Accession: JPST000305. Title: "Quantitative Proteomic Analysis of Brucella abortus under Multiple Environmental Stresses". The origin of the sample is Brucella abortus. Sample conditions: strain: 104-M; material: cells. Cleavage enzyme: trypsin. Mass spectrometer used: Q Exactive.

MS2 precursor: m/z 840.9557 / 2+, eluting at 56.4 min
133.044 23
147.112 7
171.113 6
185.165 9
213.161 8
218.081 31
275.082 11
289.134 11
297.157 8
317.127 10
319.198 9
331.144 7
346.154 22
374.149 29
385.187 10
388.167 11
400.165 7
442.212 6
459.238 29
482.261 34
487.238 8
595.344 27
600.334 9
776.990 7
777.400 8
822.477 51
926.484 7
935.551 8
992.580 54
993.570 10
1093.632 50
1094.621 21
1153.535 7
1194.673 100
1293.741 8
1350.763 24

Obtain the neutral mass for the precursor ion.
Evaluating 2 × (m/z − 1.00728) gives 1679.897 Da.

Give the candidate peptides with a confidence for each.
{"IGC(+57.02)GVTTGIGAVIYTAK": 0.99}

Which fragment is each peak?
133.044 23 imm. C(cam)
147.112 7 y1
171.113 6 b2
185.165 9 internal-VI-CO
213.161 8 internal-VI
218.081 31 ?
275.082 11 internal-GC(+57.02)G
289.134 11 ?
297.157 8 ?
317.127 10 internal-C(+57.02)GV
319.198 9 y3
331.144 7 b3
346.154 22 ?
374.149 29 internal-GC(+57.02)GV
385.187 10 ?
388.167 11 b4
400.165 7 ?
442.212 6 ?
459.238 29 a5
482.261 34 y4
487.238 8 b5
595.344 27 y5
600.334 9 ?
776.990 7 ?
777.400 8 ?
822.477 51 y8
926.484 7 ?
935.551 8 y9
992.580 54 y10
993.570 10 ?
1093.632 50 y11
1094.621 21 ?
1153.535 7 ?
1194.673 100 y12
1293.741 8 y13
1350.763 24 y14